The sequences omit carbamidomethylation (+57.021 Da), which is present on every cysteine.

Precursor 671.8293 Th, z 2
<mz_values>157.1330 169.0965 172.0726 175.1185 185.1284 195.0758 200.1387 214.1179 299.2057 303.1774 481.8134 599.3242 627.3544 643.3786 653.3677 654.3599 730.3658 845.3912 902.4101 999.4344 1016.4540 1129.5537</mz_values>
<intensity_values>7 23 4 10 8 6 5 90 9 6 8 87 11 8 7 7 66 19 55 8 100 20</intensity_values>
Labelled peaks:
  157.1330 internal-AL-CO
  172.0726 internal-NG
  175.1185 y1
  185.1284 internal-AL
  214.1179 b3
  303.1774 y2
  599.3242 y5
  730.3658 y6
  845.3912 y7
  902.4101 y8
  999.4344 y9-NH3
  1016.4540 y9
Candidate peptides:
1. AAALNGDMPQAQR	firm
PTMs: none
Formula: C54H91N19O19S
Monoisotopic mass: 1341.6459 Da
Explained intensity: 82%
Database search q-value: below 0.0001
From protein: ATP-dependent RNA helicase DeaD (deaD, Q9I003)
Residues: 283-295
Order not fixed by the main ion series: P9-A11

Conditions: The sample material stems from Pseudomonas aeruginosa PAO1. Recorded for this sample: material: cells; medium: M9 minimal medium; time: 16 h (mid-log phase). Enzymatic digestion was performed using trypsin. Instrument = Q Exactive.